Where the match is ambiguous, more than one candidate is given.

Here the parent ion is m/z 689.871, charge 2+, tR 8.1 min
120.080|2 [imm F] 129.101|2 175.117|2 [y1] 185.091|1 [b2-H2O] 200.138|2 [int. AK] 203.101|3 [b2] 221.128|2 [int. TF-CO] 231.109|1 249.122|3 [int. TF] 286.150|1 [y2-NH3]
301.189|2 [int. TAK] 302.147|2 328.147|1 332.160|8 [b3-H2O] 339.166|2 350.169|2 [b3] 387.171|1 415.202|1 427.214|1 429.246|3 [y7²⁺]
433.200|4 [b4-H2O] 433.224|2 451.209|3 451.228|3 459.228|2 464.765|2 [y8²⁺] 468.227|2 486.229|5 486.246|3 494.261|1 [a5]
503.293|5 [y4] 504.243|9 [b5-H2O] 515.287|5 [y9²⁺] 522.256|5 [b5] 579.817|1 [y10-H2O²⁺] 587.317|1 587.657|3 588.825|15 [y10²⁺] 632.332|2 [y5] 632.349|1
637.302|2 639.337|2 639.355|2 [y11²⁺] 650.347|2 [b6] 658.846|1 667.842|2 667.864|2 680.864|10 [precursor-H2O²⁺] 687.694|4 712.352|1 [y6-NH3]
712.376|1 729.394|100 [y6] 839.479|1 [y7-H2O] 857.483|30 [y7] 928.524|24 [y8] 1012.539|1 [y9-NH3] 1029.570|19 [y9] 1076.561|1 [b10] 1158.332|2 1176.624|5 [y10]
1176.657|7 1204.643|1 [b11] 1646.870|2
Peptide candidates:
#1 TTFTAKPETVQR - 99%
Mods: none
Elemental formula: C60H99N17O20
Theoretical neutral mass: 1377.7252 Da
Matched intensity: 82%
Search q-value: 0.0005
Order not shown by the fragments: T9-V10

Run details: Proteins were proteolysed with trypsin. MS instrument: Q Exactive HF.